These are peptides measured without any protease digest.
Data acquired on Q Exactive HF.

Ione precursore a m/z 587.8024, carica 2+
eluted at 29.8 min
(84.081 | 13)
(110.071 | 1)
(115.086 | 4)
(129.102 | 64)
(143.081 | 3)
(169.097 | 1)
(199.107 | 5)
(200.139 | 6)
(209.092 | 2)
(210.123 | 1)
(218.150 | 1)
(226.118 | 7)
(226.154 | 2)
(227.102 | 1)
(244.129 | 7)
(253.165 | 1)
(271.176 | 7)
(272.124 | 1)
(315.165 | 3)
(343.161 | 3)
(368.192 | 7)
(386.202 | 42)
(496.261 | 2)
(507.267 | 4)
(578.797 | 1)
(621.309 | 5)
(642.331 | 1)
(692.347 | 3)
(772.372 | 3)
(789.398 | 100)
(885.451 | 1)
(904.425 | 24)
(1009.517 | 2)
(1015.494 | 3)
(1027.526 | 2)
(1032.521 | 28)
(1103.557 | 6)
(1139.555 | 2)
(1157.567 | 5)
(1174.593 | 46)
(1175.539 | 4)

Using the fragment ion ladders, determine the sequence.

With m/z 587.8024 and charge 2+, the precursor has a neutral mass of 1173.590 Da.

y series, reading in from the C-terminus, initial value water plus a proton (19.018):
y ion 507.267: +488.249 = a stretch that the mass alone does not identify
y ion 621.309: +114.042 = N
y ion 692.347: +71.038 = A
y ion 789.398: +97.051 = P
y ion 904.425: +115.027 = D
y ion 1032.521: +128.096 = K
y ion 1103.557: +71.036 = A
From the last y ion to the whole peptide (MH+): 71.04 = A

Series: b; read from: N-terminus; start: a proton (1.007):
b2 143.081: +142.074 = a mass that would fit A + A
b3 271.176: +128.095 = K
b4 386.202: +115.026 = D
b ion 1009.517: +623.315 = a stretch that the mass alone does not identify
Spacing between the final b ion and MH+ minus water: 147.07 = F

The complement of y 507.267 lies 341.18 from b 1009.517: a stretch that the mass alone does not identify

Together the steps give AAKDPAN<gap 341.18>F, with each open stretch written as its mass.

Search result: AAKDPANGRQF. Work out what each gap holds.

Gap 341.18 -> GRQ (341.181)
Peptide mass: 1173.589 Da (calculated).

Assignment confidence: near certain
Assignments: 84.081: Imm-K-NH3 | 115.086: a2 | 143.081: b2 | 169.097: PA internal | 200.139: AK internal | 244.129: KD internal | 253.165: b3-H2O | 271.176: b3 | 315.165: AKD internal | 368.192: b4-H2O | 386.202: b4 | 496.261: b10-H2O++ | 507.267: y4 | 578.797: prec-H2O++ | 621.309: y5 | 692.347: y6 | 772.372: y7-NH3 | 789.398: y7 | 904.425: y8 | 1009.517: b10 | 1015.494: y9-NH3 | 1032.521: y9 | 1103.557: y10 | 1174.593: prec